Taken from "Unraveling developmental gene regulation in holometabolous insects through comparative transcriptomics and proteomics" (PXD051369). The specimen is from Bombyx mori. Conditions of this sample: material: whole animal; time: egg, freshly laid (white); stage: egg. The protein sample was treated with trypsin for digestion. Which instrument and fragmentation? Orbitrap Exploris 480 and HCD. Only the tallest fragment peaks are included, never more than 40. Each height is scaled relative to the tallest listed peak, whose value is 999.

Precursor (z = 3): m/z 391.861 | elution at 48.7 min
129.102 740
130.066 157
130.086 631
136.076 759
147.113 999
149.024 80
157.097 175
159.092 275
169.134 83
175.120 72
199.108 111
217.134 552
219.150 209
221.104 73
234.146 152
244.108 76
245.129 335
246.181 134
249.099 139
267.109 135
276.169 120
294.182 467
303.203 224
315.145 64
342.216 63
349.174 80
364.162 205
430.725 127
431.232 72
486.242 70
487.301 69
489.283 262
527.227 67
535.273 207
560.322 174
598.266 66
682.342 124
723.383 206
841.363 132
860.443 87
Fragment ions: 129.102 y(1)-H2O+, 130.086 y(1)-NH3+, 136.076 imm. Y, 147.113 y(1)+, 157.097 a(2)+, 159.092 imm. W, 244.108 internal WG, 246.181 y(2)+, 249.099 internal EH-H2O, 267.109 internal EH, 303.203 y(3)+, 315.145 internal AWG, 364.162 internal PEH, 430.725 y(7)++, 486.242 y(8)-H2O++, 489.283 y(4)+, 527.227 internal PEHY, 560.322 y(5)+, 598.266 internal PEHYA, 723.383 y(6)+, 860.443 y(7)+
Peptide call: SPEHYAWGVK (99%)
PTMs: none
Formula: C55H76N14O15
Calculated monoisotopic mass: 1172.5615 Da
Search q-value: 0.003
Neutral mass: 1172.561 Da
Stretches of unproven order: S1-E3